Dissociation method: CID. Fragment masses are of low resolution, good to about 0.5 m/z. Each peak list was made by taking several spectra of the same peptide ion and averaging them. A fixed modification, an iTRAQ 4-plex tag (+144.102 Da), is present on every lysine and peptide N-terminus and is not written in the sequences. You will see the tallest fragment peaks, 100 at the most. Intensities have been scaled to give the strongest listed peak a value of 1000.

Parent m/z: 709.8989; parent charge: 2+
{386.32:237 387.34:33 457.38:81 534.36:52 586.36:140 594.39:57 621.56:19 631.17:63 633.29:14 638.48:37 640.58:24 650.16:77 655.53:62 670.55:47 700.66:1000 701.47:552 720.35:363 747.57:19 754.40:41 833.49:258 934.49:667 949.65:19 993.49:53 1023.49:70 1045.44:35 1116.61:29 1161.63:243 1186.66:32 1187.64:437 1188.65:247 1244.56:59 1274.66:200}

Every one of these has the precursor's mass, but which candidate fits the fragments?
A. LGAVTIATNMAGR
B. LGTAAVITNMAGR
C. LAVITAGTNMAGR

It is A, LGAVTIATNMAGR. The counts of b and y ions that match are 9 for A, 4 for B and 4 for C.

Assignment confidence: 99%
Identified fragments: precursor-H2O^2+ (700.66), y(9) (934.49), b(11) (1187.64), y(7) (720.35), y(8) (833.49), b(11) isotope (1188.65), y(12) (1161.63), b(3) (386.32), b(5) (586.36), a(4) (457.38), y(6)-H2O (631.17), b(12) (1244.56), b(3) isotope (387.34), b(10) (1116.61)